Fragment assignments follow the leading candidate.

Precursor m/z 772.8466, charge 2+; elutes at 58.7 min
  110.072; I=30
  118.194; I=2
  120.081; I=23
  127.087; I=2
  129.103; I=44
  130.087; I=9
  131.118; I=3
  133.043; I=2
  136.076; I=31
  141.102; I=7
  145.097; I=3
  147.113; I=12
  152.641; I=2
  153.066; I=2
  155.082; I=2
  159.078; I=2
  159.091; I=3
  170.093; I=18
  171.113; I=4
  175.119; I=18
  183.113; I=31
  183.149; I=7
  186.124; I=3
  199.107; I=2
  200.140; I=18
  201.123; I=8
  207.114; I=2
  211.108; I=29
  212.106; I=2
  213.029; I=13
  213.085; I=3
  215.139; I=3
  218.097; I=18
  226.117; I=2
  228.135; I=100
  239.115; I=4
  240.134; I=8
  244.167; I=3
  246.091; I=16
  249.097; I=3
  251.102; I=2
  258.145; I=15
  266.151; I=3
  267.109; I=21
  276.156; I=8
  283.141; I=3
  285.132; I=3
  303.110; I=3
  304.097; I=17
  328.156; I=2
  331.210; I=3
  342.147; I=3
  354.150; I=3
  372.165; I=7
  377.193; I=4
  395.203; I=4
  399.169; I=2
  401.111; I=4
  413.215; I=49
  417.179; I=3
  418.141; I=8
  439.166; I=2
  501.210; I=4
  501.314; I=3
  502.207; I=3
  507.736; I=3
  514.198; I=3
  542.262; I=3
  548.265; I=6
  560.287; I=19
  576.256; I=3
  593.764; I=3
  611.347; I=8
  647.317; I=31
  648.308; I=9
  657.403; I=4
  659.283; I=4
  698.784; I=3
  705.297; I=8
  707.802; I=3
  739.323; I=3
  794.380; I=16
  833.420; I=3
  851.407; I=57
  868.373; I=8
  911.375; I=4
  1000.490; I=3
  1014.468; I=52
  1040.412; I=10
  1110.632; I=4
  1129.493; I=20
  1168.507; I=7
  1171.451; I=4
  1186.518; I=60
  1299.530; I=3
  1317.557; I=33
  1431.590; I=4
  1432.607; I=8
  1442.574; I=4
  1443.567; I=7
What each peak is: 147.11 y1, 276.16 y2, 413.22 y3, 560.29 y4, 647.32 y5, 794.38 y6, 851.41 y7, 1014.47 y8, 507.74 y8²⁺, 1129.49 y9, 1186.52 y10, 593.76 y10²⁺, 1317.56 y11, 659.28 y11²⁺, 1431.59 y12, 228.14 b2, 129.10 y1-H2O, 130.09 y1-NH3, 258.15 y2-H2O, 395.20 y3-H2O, 1168.51 y10-H2O, 211.11 b2-NH3, 342.15 b3-NH3, 399.17 b4-NH3, 514.20 b5-NH3, 200.14 a2, 218.10 int NM-CO, 239.12 int HE-CO, 246.09 int NM, 249.10 int HE-H2O, 267.11 int HE, 285.13 int FH, 303.11 int NMG, 304.10 int MGD, 372.17 int SFH, 418.14 int NMGD, 501.21 int SFHE, 110.07 imm. H, 120.08 imm. F, 136.08 imm. Y
Rank 1: INMGDYGFSFHEK, almost certain, 99%
PTMs: none
Molecular formula: C70H97N17O21S
Intensity explained: 72%
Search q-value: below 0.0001
From protein: Protein kinase domain-containing protein (DPMN_108067, A0A9D4K8C6)
Residues: 332-344

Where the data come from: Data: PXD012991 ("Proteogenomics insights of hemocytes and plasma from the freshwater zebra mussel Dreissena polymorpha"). Sample source (organism): Dreissena polymorpha. Proteolysis: trypsin. Spectra from Q Exactive.